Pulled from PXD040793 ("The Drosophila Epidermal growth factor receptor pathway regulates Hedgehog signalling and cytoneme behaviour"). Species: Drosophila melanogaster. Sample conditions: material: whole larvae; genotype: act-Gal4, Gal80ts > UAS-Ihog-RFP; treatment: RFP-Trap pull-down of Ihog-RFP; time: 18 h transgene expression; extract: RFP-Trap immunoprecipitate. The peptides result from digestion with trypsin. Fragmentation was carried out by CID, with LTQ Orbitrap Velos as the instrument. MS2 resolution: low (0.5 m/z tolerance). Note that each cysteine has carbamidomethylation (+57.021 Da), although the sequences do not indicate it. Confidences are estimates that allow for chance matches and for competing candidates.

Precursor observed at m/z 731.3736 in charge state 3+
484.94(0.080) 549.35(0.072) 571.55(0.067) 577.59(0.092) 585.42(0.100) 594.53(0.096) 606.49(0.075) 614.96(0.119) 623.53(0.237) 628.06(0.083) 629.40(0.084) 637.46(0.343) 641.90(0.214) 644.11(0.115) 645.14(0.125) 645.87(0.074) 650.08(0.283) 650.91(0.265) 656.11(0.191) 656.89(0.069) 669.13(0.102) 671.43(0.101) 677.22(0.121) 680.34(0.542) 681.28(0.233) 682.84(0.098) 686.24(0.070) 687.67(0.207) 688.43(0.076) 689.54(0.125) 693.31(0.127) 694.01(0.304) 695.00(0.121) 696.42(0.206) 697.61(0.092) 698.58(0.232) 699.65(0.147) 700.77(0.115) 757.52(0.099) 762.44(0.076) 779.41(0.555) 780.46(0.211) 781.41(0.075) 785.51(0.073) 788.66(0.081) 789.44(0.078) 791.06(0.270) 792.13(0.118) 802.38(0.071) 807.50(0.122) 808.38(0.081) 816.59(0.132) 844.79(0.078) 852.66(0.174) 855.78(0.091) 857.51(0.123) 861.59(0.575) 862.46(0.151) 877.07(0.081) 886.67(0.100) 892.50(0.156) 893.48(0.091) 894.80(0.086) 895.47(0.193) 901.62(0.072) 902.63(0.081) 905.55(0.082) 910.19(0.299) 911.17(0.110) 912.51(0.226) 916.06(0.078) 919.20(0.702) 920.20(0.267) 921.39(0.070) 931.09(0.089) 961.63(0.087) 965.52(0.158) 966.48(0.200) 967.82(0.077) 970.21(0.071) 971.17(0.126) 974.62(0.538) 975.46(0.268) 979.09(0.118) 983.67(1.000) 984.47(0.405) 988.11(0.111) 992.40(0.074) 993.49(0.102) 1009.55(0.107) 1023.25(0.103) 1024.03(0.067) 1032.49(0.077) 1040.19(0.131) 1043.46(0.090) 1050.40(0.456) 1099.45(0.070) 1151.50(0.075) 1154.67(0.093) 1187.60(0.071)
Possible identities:
  LLEDYKNEHGTIVGYQNAK (prob. 0.99)
Chemical formula: C97H150N26O32; Calculated monoisotopic mass: 2191.0909 Da; Precursor error: +3.7 ppm; Explained intensity: 34%; Backbone bonds with an ion: 14 of 18; From protein: Glutamate dehydrogenase, mitochondrial (Gdh, P54385); Organism: Drosophila melanogaster; Precursor neutral mass: 2191.099 Da
Fragment annotation: y(11)^2 at 594.53, y(6) at 680.34, y(6) isotope at 681.28, y(18)^3 at 694.01, b(6) at 762.44, y(7) at 779.41, y(7) isotope at 780.46, b(14)^2 at 785.51, y(15)^2 at 861.59, y(8) at 892.50, y(8) isotope at 893.48, y(16)^2 at 919.20, b(16)^2 at 931.09, y(17)^2 at 983.67, b(17)^2 at 988.11, y(9) at 993.49, y(18)^2 at 1040.19, y(10) at 1050.40, y(11) at 1187.60